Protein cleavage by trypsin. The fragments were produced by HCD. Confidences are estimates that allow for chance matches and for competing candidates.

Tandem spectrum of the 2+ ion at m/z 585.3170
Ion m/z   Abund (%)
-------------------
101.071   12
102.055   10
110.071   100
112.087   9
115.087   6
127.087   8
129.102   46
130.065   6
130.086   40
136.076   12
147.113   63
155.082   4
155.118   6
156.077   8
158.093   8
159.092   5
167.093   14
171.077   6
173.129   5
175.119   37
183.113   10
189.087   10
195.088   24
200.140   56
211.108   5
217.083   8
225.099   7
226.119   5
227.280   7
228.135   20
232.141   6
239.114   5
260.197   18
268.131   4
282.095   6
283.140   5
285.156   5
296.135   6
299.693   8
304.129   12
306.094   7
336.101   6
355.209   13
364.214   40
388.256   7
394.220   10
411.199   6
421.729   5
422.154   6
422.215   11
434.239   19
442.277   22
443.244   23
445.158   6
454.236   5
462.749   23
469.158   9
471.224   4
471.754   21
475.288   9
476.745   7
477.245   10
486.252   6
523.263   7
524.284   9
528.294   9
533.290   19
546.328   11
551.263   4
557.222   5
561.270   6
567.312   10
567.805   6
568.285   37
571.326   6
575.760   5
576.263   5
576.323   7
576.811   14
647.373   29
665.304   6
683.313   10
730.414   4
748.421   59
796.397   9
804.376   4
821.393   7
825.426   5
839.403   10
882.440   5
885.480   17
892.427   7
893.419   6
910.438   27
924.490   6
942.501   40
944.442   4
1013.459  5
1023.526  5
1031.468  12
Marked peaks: 147.113 is y1 +K; 260.197 is y2 +I; 388.256 is y4 +GA; 475.288 is y5 +S; 546.328 is y6 +A; 647.373 is y7 +T; 748.421 is y8 +T; 885.480 is y9 +H; 443.244 is y9²⁺; 942.501 is y10 +G; 471.754 is y10²⁺; 528.294 is y11²⁺ +L; 228.135 is b2 +NL; 285.156 is b3 +G; 422.215 is b4 +H; 523.263 is b5 +T; 839.403 is b9; 910.438 is b10 +A; 1023.526 is b11 +I; 129.102 is y1-H2O; 130.086 is y1-NH3; 730.414 is y8-H2O; 434.239 is y9-H2O²⁺; 924.490 is y10-H2O; 462.749 is y10-H2O²⁺; 211.108 is b2-NH3; 268.131 is b3-NH3; 821.393 is b9-H2O; 411.199 is b9-H2O²⁺; 892.427 is b10-H2O; 893.419 is b10-NH3; 200.140 is a2; 394.220 is a4; 882.440 is a10; 167.093 is GH-CO internal; 195.088 is GH internal; 239.114 is HT internal; 296.135 is GHT internal; 110.071 is immonium H
Match: NLGHTTASGAIK
Probability correct: 99%
Modifications: none; Calculated monoisotopic mass: 1168.6200 Da; Mass error: -0.5 ppm; Intensity explained: 58%; Cleavages seen: 11 of 11; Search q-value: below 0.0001; Measured neutral mass: 1168.619 Da; Order not shown by the fragments: none